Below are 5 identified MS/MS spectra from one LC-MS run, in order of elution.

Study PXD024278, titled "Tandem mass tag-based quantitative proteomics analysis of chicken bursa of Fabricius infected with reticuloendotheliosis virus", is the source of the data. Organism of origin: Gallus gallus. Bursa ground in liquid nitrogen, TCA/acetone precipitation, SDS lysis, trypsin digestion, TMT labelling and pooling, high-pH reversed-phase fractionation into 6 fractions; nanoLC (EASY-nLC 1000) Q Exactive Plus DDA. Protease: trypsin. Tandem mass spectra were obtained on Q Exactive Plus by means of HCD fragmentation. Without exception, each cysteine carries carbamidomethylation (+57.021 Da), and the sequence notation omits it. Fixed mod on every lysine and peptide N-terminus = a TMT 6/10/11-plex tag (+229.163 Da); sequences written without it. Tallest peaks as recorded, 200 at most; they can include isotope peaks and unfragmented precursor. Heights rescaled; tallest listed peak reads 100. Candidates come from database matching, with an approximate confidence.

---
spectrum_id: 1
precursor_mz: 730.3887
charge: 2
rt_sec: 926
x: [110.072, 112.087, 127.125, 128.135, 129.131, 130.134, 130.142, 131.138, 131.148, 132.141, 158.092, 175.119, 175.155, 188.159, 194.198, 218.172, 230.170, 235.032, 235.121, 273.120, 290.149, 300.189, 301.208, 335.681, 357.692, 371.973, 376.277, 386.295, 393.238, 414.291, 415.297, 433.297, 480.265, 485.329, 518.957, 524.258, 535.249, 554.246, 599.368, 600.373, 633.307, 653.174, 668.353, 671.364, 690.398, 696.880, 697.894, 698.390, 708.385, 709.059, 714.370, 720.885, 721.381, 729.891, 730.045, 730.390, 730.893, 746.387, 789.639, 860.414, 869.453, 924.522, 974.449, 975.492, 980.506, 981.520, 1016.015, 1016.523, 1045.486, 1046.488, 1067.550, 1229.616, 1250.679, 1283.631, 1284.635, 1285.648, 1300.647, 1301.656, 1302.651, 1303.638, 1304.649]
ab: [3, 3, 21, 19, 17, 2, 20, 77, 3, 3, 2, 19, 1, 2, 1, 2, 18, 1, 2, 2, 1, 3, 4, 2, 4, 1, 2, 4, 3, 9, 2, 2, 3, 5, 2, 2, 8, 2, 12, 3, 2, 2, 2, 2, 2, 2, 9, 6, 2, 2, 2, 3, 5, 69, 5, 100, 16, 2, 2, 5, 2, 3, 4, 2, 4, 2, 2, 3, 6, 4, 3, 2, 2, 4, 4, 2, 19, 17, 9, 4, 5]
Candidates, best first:
#1 YSPHLLANCR, very high
PTMs: only the fixed ones
Precursor error: +1.6 ppm
Explained intensity: 55%
Ion assignments: 110.072 = immonium H, 112.087 = immonium R-NH3, 127.125 = reporter ion, 128.135 = reporter ion, 129.131 = reporter ion, 130.134 = reporter ion, 130.142 = reporter ion, 131.138 = reporter ion, 131.148 = reporter ion, 132.141 = reporter ion M+1, 158.092 = y1-NH3, 175.119 = y1, 230.170 = cleaved tag, 393.238 = b1, 480.265 = b2, 633.307 = y5, 714.370 = b4, 721.381 = precursor-H2O++, 730.390 = precursor++, 730.893 = precursor++ M+1, 746.387 = y6, 980.506 = y8, 1067.550 = y9

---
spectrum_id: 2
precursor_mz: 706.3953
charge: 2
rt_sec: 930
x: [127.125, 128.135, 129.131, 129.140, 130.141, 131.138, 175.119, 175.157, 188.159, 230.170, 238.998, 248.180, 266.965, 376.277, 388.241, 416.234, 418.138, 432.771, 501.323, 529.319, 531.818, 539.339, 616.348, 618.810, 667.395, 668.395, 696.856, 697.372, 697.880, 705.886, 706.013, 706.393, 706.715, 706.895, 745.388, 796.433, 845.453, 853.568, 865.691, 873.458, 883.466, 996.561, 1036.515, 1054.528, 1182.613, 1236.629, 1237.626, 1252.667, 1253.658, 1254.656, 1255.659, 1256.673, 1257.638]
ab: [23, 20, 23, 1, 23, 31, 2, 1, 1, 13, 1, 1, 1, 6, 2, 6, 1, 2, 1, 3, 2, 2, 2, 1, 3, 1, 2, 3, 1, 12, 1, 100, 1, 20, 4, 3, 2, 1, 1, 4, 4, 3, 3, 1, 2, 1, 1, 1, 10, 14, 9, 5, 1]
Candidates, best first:
#1 GELSEQYK, very high
PTMs: only the fixed ones
Precursor error: +0.0 ppm
Explained intensity: 78%
Ion assignments: 127.125 = reporter ion, 128.135 = reporter ion, 129.131 = reporter ion, 129.140 = reporter ion, 130.141 = reporter ion, 131.138 = reporter ion, 230.170 = cleaved tag, 376.277 = y1, 388.241 = a2, 416.234 = b2, 501.323 = a3, 529.319 = b3, 539.339 = y2, 616.348 = b4, 667.395 = y3, 668.395 = y3 M+1, 706.393 = precursor++, 706.895 = precursor++ M+1, 745.388 = b5, 796.433 = y4, 845.453 = a6, 873.458 = b6, 883.466 = y5, 996.561 = y6, 1036.515 = b7

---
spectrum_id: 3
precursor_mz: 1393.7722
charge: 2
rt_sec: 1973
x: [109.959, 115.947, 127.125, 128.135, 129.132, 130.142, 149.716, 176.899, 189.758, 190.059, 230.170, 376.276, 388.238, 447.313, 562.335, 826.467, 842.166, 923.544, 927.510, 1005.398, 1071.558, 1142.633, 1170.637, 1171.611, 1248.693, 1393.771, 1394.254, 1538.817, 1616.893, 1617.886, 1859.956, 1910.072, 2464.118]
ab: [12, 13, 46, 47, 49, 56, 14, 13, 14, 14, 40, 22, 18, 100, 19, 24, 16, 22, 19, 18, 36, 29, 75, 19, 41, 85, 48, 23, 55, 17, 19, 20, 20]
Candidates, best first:
#1 ASGPGLNTSGVPASLPVEFTIDAK, high
PTMs: only the fixed ones
Precursor error: +1.1 ppm
Explained intensity: 77%
Ion assignments: 127.125 = reporter ion, 128.135 = reporter ion, 129.132 = reporter ion, 130.142 = reporter ion, 230.170 = cleaved tag, 376.276 = y1, 388.238 = b2, 447.313 = y2, 562.335 = y3, 826.467 = b7, 923.544 = y6, 927.510 = b8, 1071.558 = b10, 1142.633 = a11, 1170.637 = b11, 1248.693 = y9, 1393.771 = precursor++, 1538.817 = b15, 1616.893 = y13, 1617.886 = y13 M+1

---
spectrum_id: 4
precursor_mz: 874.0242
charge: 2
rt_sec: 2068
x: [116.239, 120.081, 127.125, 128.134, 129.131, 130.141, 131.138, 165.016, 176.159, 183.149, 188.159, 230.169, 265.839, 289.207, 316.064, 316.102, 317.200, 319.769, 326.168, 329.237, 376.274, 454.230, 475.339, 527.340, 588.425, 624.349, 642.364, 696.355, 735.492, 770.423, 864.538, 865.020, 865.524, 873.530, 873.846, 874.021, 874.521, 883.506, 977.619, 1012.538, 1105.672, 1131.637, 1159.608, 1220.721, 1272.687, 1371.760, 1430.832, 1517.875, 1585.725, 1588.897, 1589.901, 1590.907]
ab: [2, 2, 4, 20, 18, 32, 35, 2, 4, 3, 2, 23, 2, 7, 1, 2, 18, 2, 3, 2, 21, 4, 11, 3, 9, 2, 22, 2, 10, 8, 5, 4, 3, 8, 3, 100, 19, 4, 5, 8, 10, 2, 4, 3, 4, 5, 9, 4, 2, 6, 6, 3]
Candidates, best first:
#1 SPLDQLEFIVK, very high
PTMs: only the fixed ones
Precursor error: +0.3 ppm
Explained intensity: 89%
Ion assignments: 120.081 = immonium F, 127.125 = reporter ion, 128.134 = reporter ion, 129.131 = reporter ion, 130.141 = reporter ion, 131.138 = reporter ion, 230.169 = cleaved tag, 289.207 = a1, 317.200 = b1, 326.168 = internal PLD, 376.274 = y1, 454.230 = internal PLDQ, 475.339 = y2, 527.340 = b3, 588.425 = y3, 624.349 = b4-H2O, 642.364 = b4, 696.355 = internal PLDQLE, 735.492 = y4, 770.423 = b5, 864.538 = y5, 865.020 = precursor-H2O++, 865.524 = precursor-H2O++ M+1, 874.021 = precursor++, 874.521 = precursor++ M+1, 883.506 = b6, 977.619 = y6, 1012.538 = b7, 1105.672 = y7, 1159.608 = b8, 1220.721 = y8, 1272.687 = b9, 1371.760 = b10, 1430.832 = y10

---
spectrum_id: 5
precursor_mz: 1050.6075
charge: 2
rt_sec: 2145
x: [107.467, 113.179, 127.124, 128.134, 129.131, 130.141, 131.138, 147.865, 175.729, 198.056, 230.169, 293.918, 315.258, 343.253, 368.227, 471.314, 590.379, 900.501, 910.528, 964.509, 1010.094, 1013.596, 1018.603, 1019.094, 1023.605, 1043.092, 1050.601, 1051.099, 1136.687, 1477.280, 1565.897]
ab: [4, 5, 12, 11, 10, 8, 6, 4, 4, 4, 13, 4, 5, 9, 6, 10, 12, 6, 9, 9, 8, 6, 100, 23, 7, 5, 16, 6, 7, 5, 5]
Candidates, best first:
#1 LQFM(+15.99)QAILPEVLSPIR, high
PTMs: oxidation on M4
Precursor error: -0.5 ppm
Explained intensity: 79%
Ion assignments: 127.124 = reporter ion, 128.134 = reporter ion, 129.131 = reporter ion, 130.141 = reporter ion, 131.138 = reporter ion, 230.169 = cleaved tag, 315.258 = a1, 343.253 = b1, 368.227 = y3-NH3, 471.314 = b2, 590.379 = a3, 910.528 = y8, 964.509 = b6, 1013.596 = b7-CH4SO, 1018.603 = precursor-CH4SO++, 1023.605 = y9, 1050.601 = precursor++, 1051.099 = precursor++ M+1, 1136.687 = y10, 1565.897 = y14-CH4SO